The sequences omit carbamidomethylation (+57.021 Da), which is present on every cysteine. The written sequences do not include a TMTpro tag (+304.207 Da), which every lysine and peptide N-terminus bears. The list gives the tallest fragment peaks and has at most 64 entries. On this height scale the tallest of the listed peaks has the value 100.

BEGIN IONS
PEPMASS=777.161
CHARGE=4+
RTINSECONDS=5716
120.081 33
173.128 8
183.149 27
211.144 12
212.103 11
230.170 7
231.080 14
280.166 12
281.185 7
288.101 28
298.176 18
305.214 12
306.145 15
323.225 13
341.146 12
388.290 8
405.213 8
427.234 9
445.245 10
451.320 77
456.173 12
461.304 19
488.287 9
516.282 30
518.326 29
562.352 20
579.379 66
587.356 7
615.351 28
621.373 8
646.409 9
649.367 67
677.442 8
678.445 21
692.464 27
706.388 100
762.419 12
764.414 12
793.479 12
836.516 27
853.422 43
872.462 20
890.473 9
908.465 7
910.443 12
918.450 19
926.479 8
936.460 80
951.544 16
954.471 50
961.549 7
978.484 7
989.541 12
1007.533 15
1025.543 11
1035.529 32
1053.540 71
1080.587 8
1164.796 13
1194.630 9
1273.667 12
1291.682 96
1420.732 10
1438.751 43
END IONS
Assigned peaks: 451.32 is y1 +K; 579.38 is y2 +Q; 692.46 is y3 +L; 836.52 is y5 +GS; 951.54 is y6 +D; 1080.59 is y7 +E; 1194.63 is y8 +N; 1291.68 is y9 +P; 1438.75 is y10 +F; 461.30 is b2 +GV; 518.33 is b3 +G; 649.37 is b4 +M; 706.39 is b5 +G; 853.42 is b6 +M[Oxidation]; 954.47 is b7 +T; 1053.54 is b8 +V; 562.35 is y2-NH3; 1273.67 is y9-H2O; 1420.73 is y10-H2O; 890.47 is b7-CH4SO; 936.46 is b7-H2O; 989.54 is b8-CH4SO; 1035.53 is b8-H2O; 621.37 is a4; 926.48 is a7; 1025.54 is a8; 183.15 is int PI-CO; 211.14 is int PI; 212.10 is int PN; 280.17 is int TVP-H2O; 298.18 is int TVP; 306.15 is int SFA; 341.15 is int PNE; 405.21 is int SFAV; 445.25 is int PISF; 456.17 is int PNED; 516.28 is int PISFA; 615.35 is int PISFAV; 120.08 is F immonium; 305.21 is whole tag
Top hit: GVGMGM[Oxidation]TVPISFAVFPNEDGSLQK 99%
PTMs: oxidation on M6 | Matched intensity: 81% | Bonds covered: 16 of 23 | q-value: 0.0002 | Order not fixed by the main ion series: G1-V2, P9-V14, G20-S21

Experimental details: The sample under study is from Rattus norvegicus. Recorded for this sample: material: hippocampus; time: aged (70 weeks old at start); tmt mix: ethanol gavage and water gavage rats; fraction: 14. Proteins were digested with trypsin. Instrument used: Q Exactive HF.